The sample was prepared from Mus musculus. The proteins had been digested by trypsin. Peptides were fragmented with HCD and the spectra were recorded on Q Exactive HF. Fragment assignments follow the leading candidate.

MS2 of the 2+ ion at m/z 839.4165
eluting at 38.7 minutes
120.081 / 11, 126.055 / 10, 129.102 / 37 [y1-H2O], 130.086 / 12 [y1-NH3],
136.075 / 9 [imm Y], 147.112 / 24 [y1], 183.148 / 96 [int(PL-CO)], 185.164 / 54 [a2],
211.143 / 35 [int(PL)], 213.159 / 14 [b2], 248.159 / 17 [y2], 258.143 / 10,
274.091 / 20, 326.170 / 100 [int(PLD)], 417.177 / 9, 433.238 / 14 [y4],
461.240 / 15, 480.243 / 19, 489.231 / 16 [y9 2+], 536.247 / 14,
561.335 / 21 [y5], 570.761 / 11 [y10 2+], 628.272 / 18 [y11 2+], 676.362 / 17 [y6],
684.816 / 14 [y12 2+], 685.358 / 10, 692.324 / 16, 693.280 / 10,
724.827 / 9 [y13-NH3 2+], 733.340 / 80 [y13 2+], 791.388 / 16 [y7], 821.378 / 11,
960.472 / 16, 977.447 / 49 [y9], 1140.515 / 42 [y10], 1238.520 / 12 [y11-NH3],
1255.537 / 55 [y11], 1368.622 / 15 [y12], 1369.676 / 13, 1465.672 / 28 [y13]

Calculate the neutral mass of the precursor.
1676.818 Da. Working: subtract the proton mass 1.00728 from the m/z, then multiply by 2.

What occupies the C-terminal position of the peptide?
K, lysine.

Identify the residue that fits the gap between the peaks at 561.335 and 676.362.
The peaks are 115.027 apart, matching aspartate (D) with residue mass 115.027.

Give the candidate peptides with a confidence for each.
LVPLDYGEDDKNATK (prob. 99%)

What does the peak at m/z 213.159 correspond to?
m/z 213.159 = b2; the first 2 residues (LV), charge 1+.

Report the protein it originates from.
RNA-binding protein 25 (Rbm25, B2RY56), residues 707 to 721.

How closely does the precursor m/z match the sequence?
The m/z should be 839.4201 in theory, so the error is -4.3 ppm.

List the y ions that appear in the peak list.
y1, y2, y4, y5, y6, y7, y9, y10, y11, y12 and y13.